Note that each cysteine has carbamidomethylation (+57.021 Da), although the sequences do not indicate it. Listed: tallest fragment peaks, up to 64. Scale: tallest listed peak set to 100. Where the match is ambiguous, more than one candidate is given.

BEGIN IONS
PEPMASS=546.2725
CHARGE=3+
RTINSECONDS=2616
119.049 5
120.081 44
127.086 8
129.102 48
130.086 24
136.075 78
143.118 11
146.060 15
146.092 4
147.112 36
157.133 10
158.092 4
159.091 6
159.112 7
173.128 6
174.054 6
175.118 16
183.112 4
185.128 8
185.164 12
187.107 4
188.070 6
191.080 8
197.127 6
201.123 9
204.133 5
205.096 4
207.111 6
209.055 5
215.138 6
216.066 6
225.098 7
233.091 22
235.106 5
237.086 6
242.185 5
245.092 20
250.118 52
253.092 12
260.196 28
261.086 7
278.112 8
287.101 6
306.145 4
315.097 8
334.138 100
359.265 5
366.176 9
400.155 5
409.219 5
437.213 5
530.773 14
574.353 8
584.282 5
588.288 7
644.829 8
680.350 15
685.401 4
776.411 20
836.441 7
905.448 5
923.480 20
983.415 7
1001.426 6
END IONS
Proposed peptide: NYALDHFSDNTVLK
Confidence in the match: confident
PTMs: none | Theoretical neutral mass: 1635.7893 Da | Precursor error: +3.9 ppm | Explained intensity: 59% | Source protein: ATP-citrate synthase (PTTT1_LOCUS11645, A0A8J9S2J9) | Stretches of unproven order: N1-Y2, S8-D9, N10-T11
Fragment annotation: 120.08 = imm. F, 129.10 = y1-H2O, 130.09 = y1-NH3, 136.08 = imm. Y, 147.11 = y1, 157.13 = int AL-CO, 173.13 = int TV-CO, 183.11 = int TV-H2O, 185.13 = int AL, 201.12 = int TV, 207.11 = int YA-CO, 225.10 = int DH-CO, 235.11 = int YA, 242.19 = y2-H2O, 250.12 = a2, 253.09 = int DH, 260.20 = y2, 261.09 = b2-NH3, 278.11 = b2, 359.27 = y3, 366.18 = int LDH, 437.21 = int ALDH, 530.77 = y9 2+, 574.35 = y5, 588.29 = y10 2+, 644.83 = y11 2+, 680.35 = y12 2+, 776.41 = y7, 923.48 = y8

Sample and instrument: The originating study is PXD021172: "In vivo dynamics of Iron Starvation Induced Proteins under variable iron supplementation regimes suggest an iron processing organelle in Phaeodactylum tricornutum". The sample is from Phaeodactylum tricornutum. Recorded for this sample: material: cells. Cleavage enzyme: trypsin. Acquisition instrument: Q Exactive Plus.